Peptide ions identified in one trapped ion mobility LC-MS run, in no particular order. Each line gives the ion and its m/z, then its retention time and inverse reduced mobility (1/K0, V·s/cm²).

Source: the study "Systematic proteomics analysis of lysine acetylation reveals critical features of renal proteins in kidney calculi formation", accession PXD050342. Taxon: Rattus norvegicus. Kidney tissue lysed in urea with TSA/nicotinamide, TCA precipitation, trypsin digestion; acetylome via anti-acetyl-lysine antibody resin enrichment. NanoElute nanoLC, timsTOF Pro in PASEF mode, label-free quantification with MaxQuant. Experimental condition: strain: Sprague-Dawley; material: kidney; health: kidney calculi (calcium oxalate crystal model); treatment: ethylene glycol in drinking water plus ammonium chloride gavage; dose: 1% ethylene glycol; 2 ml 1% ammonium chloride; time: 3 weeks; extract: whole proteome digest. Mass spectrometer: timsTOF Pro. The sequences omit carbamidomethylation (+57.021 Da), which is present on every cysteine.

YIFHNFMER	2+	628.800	45.4	0.981
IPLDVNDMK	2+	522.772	39.8	0.904
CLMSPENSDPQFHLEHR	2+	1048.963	35.9	1.218
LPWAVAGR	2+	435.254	41.8	0.799
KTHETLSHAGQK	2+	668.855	4.3	0.991
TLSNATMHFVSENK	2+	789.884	30.8	1.101
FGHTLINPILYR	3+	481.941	59.6	0.869
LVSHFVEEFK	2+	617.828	38.7	0.975
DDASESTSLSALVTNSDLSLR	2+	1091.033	76.8	1.263
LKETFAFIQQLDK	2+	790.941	62.1	1.072
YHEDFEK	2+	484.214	9.0	0.882
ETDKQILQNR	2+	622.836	10.2	0.941
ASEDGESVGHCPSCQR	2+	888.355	7.8	1.139
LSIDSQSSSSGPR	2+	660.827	16.2	0.957
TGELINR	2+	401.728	12.8	0.770
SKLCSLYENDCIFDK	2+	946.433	47.3	1.166
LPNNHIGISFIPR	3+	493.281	54.2	0.775
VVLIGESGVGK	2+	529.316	35.8	0.885
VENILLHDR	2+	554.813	26.6	0.925
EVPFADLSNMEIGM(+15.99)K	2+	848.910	70.2	1.096
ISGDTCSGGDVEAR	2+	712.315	9.6	0.988
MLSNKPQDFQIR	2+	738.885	30.7	1.050
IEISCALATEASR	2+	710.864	45.9	1.004
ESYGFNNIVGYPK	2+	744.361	55.7	1.065
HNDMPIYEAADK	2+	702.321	24.2	0.980
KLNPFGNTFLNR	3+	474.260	50.6	0.782
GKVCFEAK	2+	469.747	9.5	0.841
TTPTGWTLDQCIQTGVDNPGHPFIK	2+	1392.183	66.6	1.358
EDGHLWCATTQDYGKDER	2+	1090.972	26.4	1.208
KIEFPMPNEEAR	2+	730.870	41.2	1.019
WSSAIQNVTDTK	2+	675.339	33.7	0.978
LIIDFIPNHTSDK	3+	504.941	59.7	0.794
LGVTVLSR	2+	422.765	34.2	0.799
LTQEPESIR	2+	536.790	14.8	0.882
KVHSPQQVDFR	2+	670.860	11.1	0.980
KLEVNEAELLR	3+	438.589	40.1	0.793
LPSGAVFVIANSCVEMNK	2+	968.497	70.9	1.182
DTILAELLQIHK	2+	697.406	79.8	1.061
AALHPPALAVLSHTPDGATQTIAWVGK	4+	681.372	70.8	0.981
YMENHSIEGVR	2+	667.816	15.7	0.993
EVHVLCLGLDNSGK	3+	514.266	46.7	0.829
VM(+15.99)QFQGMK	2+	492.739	25.0	0.842
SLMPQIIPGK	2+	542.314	56.5	0.866
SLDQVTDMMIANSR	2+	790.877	60.5	1.047
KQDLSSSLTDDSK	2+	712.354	13.8	1.002
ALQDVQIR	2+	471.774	24.8	0.854
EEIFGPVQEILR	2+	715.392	78.2	1.029
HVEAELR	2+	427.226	6.4	0.795
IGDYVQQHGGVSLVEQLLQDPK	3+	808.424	77.7	0.985
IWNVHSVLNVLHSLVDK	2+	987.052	80.3	1.295
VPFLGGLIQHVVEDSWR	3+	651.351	81.8	0.888
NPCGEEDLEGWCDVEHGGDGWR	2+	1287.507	53.4	1.288
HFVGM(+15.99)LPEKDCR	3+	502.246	14.7	0.852
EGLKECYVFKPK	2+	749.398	25.0	1.092